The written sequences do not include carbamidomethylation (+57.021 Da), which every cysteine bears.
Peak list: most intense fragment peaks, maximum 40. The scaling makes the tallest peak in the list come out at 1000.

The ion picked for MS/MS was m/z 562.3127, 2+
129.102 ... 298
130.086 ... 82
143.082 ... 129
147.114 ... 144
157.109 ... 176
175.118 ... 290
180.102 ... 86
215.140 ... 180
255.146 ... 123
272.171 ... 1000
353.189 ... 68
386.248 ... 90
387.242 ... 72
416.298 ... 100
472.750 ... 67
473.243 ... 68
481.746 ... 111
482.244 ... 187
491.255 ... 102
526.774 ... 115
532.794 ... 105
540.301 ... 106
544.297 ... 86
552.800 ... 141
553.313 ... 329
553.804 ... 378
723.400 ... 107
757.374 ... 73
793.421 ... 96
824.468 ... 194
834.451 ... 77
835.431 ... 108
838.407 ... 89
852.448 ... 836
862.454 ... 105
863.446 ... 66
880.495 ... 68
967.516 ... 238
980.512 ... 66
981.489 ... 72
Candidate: RPLTPASEPR (confidence 0.90)
Formula: C48H82N16O15
Calculated mass: 1122.6146 Da
Error: -3.3 ppm
Source protein: Steryl-sulfatase (LOC113838854, A0A9J7K1Z7)
Protein positions: 581-590
Species: Cricetulus griseus
Observed mass: 1122.611 Da
Residues whose order the peaks leave open: P2-L3, T4-S7
Peak identities:
175.12  y1
272.17  y2
757.37  y7
967.52  y9
723.40  b7
852.45  b8
157.11  y1-18
255.15  y2-17
834.45  b8-18
835.43  b8-17
553.31  p-18^2+
553.80  p-17^2+

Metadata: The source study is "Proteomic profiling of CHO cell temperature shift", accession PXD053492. Sample from Cricetulus griseus. Conditions of this sample: strain: CHO-K1 (monoclonal antibody producing); material: cells; medium: SFM-II; treatment: temperature shift to 31 °C. Proteins were subjected to digestion with trypsin. The peptide ions were fragmented by HCD; the mass spectrometer was Orbitrap Eclipse.